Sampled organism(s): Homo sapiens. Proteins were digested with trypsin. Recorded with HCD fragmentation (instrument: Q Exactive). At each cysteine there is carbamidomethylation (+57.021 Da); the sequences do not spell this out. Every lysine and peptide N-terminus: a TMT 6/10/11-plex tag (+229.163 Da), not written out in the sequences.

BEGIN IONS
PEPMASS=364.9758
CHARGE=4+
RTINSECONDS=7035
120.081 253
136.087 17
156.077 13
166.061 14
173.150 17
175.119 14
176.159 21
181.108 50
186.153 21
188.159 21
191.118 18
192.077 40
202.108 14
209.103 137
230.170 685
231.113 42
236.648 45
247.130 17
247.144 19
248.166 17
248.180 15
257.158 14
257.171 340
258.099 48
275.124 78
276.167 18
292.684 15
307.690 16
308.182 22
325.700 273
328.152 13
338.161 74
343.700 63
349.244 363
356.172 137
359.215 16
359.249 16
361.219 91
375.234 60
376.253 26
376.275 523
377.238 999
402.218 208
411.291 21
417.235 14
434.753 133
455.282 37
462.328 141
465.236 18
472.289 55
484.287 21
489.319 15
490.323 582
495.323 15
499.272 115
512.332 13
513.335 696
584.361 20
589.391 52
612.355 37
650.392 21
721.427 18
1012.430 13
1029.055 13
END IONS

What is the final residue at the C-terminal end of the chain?
Lysine, K.

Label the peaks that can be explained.
376.275 is y1 | 513.335 is y2 | 257.171 is y2²⁺ | 650.392 is y3 | 325.700 is y3²⁺ | 721.427 is y4 | 361.219 is y4²⁺ | 434.753 is y5²⁺ | 484.287 is y6²⁺ | 377.238 is b1 | 490.323 is b2 | 589.391 is b3 | 359.249 is y1-NH3 | 495.323 is y2-H2O | 349.244 is a1 | 462.328 is a2 | 181.108 is int AH-CO | 209.103 is int AH | 247.130 is int HH-CO | 247.144 is int VF | 275.124 is int HH | 356.172 is int FAH | 120.081 is imm. F | 230.170 is tag ion

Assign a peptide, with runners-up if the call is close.
FLVFAHHK [99%]

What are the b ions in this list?
b1, b2 and b3.